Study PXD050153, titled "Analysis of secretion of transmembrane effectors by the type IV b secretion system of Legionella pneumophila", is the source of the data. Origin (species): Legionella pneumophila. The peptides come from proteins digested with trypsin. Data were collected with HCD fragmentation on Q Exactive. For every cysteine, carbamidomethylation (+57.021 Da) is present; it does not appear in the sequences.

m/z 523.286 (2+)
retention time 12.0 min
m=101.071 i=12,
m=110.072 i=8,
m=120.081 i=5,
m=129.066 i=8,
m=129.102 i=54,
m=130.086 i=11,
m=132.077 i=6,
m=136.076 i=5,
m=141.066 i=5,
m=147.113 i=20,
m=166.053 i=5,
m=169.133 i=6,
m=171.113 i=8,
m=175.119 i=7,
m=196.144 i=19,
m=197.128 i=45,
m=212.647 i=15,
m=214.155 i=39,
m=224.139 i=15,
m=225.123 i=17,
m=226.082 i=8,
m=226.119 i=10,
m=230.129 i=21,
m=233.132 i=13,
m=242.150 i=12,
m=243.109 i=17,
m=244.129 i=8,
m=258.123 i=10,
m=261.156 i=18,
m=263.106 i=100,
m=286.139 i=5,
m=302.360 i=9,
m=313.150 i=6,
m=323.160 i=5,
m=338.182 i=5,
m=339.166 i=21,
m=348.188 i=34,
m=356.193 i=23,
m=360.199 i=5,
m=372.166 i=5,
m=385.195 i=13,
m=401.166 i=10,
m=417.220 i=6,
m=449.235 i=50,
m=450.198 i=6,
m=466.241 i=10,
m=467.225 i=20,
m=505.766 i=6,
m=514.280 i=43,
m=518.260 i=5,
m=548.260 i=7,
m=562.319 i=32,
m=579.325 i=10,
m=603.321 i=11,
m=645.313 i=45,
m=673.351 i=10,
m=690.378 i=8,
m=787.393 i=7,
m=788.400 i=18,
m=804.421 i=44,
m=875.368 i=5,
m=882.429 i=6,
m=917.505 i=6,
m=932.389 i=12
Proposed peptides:
1. QLNQLTSNK - confident
Mods: none
Formula: C43H76N14O16
Backbone bonds with an ion: 8 of 8
Neutral mass: 1044.557 Da
Order not fixed by the main ion series: none
Assigned peaks: 101.071 (a1), 129.102 (y1-H2O), 130.086 (y1-NH3), 147.113 (y1), 214.155 (a2), 224.139 (b2-H2O), 225.123 (y4²⁺), 242.150 (b2), 243.109 (internal NQ), 244.129 (y2-NH3), 261.156 (y2), 338.182 (b3-H2O), 339.166 (b3-NH3), 348.188 (y3), 356.193 (b3), 449.235 (y4), 466.241 (b4-H2O), 467.225 (b4-NH3), 514.280 (parent-H2O²⁺), 562.319 (y5), 579.325 (b5-H2O), 673.351 (y6-NH3), 690.378 (y6), 787.393 (y7-NH3), 804.421 (y7), 882.429 (b8-NH3), 917.505 (y8)